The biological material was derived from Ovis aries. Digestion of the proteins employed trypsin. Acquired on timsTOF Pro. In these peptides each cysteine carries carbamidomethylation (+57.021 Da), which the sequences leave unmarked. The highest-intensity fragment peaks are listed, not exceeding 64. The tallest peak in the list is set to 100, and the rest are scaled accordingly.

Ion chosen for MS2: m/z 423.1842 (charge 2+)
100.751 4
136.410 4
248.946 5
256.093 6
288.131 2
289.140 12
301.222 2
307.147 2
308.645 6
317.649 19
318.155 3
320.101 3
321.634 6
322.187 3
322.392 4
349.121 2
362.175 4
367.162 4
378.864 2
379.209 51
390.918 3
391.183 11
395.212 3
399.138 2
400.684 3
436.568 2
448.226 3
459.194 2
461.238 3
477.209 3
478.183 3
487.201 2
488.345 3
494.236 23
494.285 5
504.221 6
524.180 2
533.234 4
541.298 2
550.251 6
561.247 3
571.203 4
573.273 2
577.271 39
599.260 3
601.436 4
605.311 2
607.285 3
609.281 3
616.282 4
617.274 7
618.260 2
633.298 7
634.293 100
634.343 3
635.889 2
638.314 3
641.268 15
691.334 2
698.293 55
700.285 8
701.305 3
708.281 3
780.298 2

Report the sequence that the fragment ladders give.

At charge 2+, a precursor m/z of 423.1842 gives a neutral mass of 844.354 Da.

y ladder, read from the C-terminal end, beginning with water plus a proton (19.018):
y2 322.187: +303.169 = possibly F + R (order not shown)
y3 379.209: +57.022 = G
y4 494.236: +115.027 = D
y5 641.268: +147.032 = M(+15.99)
y6 698.293: +57.025 = G
Between the last y ion and the whole peptide (MH+): 147.07 = F

From these steps alone: FGM(ox)DG[303.169 Da].

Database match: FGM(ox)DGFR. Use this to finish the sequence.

FR weighs 303.170, for the gap of 303.169.
Peptide mass: 844.354 Da (calculated).

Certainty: 99%
Ions assigned:
| m/z | ion |
|---|---|
| 634.29 | y6-CH4SO |
| 698.29 | y6 |
| 379.21 | y3 |
| 577.27 | y5-CH4SO |
| 494.24 | y4 |
| 641.27 | y5 |
| 391.18 | p-CH4SO++ |
| 477.21 | y4-NH3 |
| 322.19 | y2 |
| 524.18 | b5 |